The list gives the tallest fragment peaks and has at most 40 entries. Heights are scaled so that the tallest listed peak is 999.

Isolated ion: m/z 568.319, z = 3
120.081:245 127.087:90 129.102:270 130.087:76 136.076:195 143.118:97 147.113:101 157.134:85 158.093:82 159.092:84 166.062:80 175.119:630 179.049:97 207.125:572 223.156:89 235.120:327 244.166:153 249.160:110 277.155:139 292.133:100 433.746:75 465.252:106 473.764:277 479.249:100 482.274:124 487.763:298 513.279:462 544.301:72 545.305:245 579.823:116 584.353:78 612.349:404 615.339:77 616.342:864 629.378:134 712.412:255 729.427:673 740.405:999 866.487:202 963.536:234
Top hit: (+57.02)-RLGEVQPHLAALADR 0.60; or RLGE(+57.02)VQPHLAALADR 0.05
The site of the modification is ambiguous.
Precursor neutral mass: 1701.935 Da
Ions assigned for the leading candidate: 740.405 b6, 616.342 y6, 729.427 y7, 175.119 y1, 207.125 internal-PH-CO, 513.279 b4, 612.349 b5, 235.120 internal-PH, 487.763 b8 2+, 473.764 y9-NH3 2+, 712.412 a6, 545.305 y5, 963.536 y9, 866.487 y8, 482.274 y9 2+, 579.823 b10 2+, 479.249 b8-NH3 2+, 158.093 y1-NH3, 584.353 a5, 615.339 b11 2+, 433.746 y8 2+, 544.301 b9 2+

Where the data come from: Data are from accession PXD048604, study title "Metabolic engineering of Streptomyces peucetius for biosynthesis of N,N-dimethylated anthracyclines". The sample derives from Streptomyces peucetius subsp. caesius. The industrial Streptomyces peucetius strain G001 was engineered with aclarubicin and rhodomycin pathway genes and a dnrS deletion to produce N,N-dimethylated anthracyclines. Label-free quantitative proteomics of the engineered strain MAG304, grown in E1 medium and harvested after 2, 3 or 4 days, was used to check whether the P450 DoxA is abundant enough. Enzymatic digestion was performed using trypsin. Instrument: Q Exactive HF; fragmentation: HCD.